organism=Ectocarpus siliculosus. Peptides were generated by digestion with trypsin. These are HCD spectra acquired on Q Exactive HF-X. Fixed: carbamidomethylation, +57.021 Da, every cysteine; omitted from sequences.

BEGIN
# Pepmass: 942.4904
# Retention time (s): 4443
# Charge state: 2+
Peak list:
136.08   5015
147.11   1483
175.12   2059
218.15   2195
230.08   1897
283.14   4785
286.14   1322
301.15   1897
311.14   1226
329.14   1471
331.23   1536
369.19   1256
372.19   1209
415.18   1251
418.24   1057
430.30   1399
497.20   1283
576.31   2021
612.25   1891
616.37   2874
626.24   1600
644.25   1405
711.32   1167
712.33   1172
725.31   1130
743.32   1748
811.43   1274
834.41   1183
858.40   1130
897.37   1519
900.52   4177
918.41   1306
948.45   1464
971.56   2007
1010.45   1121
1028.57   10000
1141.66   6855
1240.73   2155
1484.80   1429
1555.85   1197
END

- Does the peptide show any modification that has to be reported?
  No, nothing to report.

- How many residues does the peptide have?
  It contains 20 residues.

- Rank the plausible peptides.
  GDGVADEVLGAGQVGEVIAK
Confidence: secure, 99%
Alternatives: n/a

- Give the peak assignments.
  y_1+ at 147.11, y_2+ at 218.15, b_3+ at 230.08, internal VAD at 286.14, a_4+ at 301.15, b_4-H2O+ at 311.14, b_4+ at 329.14, y_3+ at 331.23, internal VADE at 415.18, y_4+ at 430.30, b_6-H2O+ at 497.20, y_6+ at 616.37, b_7-H2O+ at 626.24, b_7+ at 644.25, b_8-H2O+ at 725.31, b_8+ at 743.32, y_9+ at 900.52, y_10+ at 971.56, y_11+ at 1028.57, y_12+ at 1141.66, y_13+ at 1240.73, y_15+ at 1484.80, y_16+ at 1555.85